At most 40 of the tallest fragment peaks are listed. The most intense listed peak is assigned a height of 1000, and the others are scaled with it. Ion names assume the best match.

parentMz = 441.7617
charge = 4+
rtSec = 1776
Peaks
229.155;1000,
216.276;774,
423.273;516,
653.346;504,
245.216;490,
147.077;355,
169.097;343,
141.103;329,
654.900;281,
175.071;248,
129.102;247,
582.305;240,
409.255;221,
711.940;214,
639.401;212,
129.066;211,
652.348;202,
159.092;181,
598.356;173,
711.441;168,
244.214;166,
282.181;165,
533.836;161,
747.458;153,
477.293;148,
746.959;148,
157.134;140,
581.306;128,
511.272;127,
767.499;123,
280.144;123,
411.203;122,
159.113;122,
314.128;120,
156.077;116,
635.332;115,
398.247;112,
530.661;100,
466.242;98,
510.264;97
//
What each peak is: 147.077: a2 | 654.900: y10++ | 175.071: b2 | 711.940: y11++ 13C | 639.401: y5 | 159.092: immonium W | 598.356: y9++ | 711.441: y11++ | 282.181: PAL internal | 533.836: y8++ | 747.458: y12++ 13C | 477.293: y7++ | 746.959: y12++ | 767.499: y6 | 156.077: y1 | 398.247: y13++++ | 530.661: y13+++
Sequence: SSPALIELWKKKRAH - almost certain
PTMs: none
Precursor mass error: -1.7 ppm
Protein's organism: Hermetia illucens
Observed mass: 1763.018 Da
Order not shown by the fragments: K11-A14

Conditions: This sample is of Hermetia illucens origin. Experimental condition: material: whole larvae; time: fifth-instar larvae, 24 h after challenge; treatment: untreated control; extract: 8 M urea lysate, ultrafiltration filtrate (peptides). No protease digestion was performed before the peptides were measured. Instrument used: Q Exactive HF-X. Fragmentation used: HCD.